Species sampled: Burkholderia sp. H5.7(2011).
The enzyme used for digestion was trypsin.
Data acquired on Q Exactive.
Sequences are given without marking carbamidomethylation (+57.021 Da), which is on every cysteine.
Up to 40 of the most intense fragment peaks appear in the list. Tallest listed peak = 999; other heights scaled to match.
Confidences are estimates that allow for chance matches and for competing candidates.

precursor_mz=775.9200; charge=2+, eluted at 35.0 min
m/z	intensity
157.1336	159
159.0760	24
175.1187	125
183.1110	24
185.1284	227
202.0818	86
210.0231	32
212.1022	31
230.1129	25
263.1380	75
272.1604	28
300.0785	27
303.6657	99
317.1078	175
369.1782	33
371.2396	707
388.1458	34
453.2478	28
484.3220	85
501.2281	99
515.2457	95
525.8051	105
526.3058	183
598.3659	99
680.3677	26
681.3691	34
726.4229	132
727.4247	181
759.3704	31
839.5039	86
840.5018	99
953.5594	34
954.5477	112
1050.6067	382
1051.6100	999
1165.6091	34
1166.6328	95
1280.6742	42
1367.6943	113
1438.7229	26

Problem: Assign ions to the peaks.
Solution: 175.1187 is y1, 371.2396 is y3, 484.3220 is y4, 598.3659 is y5, 726.4229 is y6, 839.5039 is y7, 953.5594 is y8, 1050.6067 is y9, 525.8051 is y9^2+, 185.1284 is b2, 272.1604 is b3, 501.2281 is b5, 369.1782 is b4-17, 157.1336 is a2, 159.0760 is AS internal, 202.0818 is SN internal, 212.1022 is PN internal, 317.1078 is SND internal, 388.1458 is ASND internal, 453.2478 is PNLQ internal, 680.3677 is PNLQNI internal

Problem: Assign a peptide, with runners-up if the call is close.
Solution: LASNDPNLQNIPVR
Confidence: 99%